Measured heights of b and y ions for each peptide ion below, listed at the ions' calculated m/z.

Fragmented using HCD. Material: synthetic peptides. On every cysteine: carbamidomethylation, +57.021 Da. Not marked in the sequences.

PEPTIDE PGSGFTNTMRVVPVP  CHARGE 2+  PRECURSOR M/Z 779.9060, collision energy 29
-----
116.071 529 (y1+)
155.081 234 (b2+)
215.139 76 (y2+)
242.114 206 (b3+)
299.135 96 (b4+)
312.192 289 (y3+)
411.260 27 (y4+)
446.203 126 (b5+)
525.245 470 (b10++)
574.779 812 (b11++)
624.314 1000 (b12++)
659.353 76 (y12++)
661.294 27 (b7+)
666.430 30 (y6+)
672.840 947 (b13++)
722.374 427 (b14++)
797.470 87 (y7+)
898.518 126 (y8+)
1012.561 198 (y9+)
1049.483 77 (b10+)
1113.609 395 (y10+)
1148.552 149 (b11+)
1247.620 902 (b12+)
1260.677 109 (y11+)
1317.698 101 (y12+)
1404.730 96 (y13+)
1443.741 176 (b14+)
1461.752 115 (y14+)
-----

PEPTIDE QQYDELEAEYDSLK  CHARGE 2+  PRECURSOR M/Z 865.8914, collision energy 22
-----
147.113 101 (y1+)
257.124 434 (b2+)
260.197 54 (y2+)
347.229 187 (y3+)
420.188 104 (b3+)
462.256 203 (y4+)
535.215 40 (b4+)
625.319 437 (y5+)
656.301 11 (y11++)
664.257 72 (b5+)
737.833 186 (y12++)
754.362 410 (y6+)
777.341 85 (b6+)
801.862 50 (y13++)
825.399 992 (y7+)
906.384 75 (b7+)
954.441 1000 (y8+)
977.421 39 (b8+)
1067.526 629 (y9+)
1106.464 27 (b9+)
1196.568 275 (y10+)
1269.527 13 (b10+)
1311.595 350 (y11+)
1384.554 20 (b11+)
1474.658 523 (y12+)
1584.670 12 (b13+)
1602.717 12 (y13+)
-----

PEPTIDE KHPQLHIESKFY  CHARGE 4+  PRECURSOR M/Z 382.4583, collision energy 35
-----
133.584 104 (b2++)
182.081 1000 (y1+)
182.111 214 (b3++)
202.124 29 (b5+++)
246.140 13 (b4++)
247.810 13 (b6+++)
266.161 219 (b2+)
302.682 11 (b5++)
329.150 402 (y2+)
346.187 89 (y8+++)
371.211 172 (b6++)
393.705 42 (y6++)
421.224 251 (y10+++)
427.753 18 (b7++)
457.245 110 (y3+)
462.235 126 (y7++)
466.910 16 (y11+++)
491.272 20 (b4+)
518.777 65 (y8++)
535.791 28 (b9++)
544.277 153 (y4+)
582.806 30 (y9++)
631.332 27 (y10++)
673.319 135 (y5+)
741.415 25 (b6+)
786.403 46 (y6+)
923.462 18 (y7+)
-----

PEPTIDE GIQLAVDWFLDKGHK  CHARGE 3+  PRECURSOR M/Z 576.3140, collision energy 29
-----
147.113 116 (y1+)
171.113 388 (b2+)
235.148 17 (y4++)
284.172 34 (y2+)
299.171 516 (b3+)
341.193 91 (y3+)
349.203 25 (y6++)
412.255 101 (b4+)
422.737 32 (y7++)
469.288 171 (y4+)
483.293 40 (b5+)
515.777 213 (y8++)
573.291 421 (y9++)
584.315 94 (y5+)
622.825 494 (y10++)
658.343 912 (y11++)
697.388 182 (b7+)
697.399 182 (y6+)
714.885 1000 (y12++)
778.915 685 (y13++)
844.468 191 (y7+)
1030.536 130 (b9+)
1030.547 130 (y8+)
1145.574 182 (y9+)
1244.642 54 (y10+)
1315.679 57 (y11+)
-----

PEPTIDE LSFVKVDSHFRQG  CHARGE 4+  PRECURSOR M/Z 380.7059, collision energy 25
-----
201.123 25 (b2+)
322.667 31 (y5++)
358.521 10 (y9+++)
360.199 26 (y3+)
366.183 233 (y6++)
391.544 55 (y10+++)
423.696 31 (y7++)
440.567 176 (y11+++)
469.577 1000 (y12+++)
473.230 108 (y8++)
507.267 101 (y4+)
507.274 101 (b9++)
537.278 250 (y9++)
586.812 276 (y10++)
644.326 11 (y5+)
660.346 15 (y11++)
731.358 23 (y6+)
846.385 27 (y7+)
945.454 32 (y8+)
-----

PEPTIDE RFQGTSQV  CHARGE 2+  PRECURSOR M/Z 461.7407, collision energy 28
-----
118.086 1000 (y1+)
245.132 83 (b4++)
246.145 87 (y2+)
295.656 138 (b5++)
304.177 146 (b2+)
403.201 69 (b7++)
432.235 508 (b3+)
489.257 344 (b4+)
590.305 985 (b5+)
619.305 99 (y6+)
677.337 797 (b6+)
805.395 920 (b7+)
-----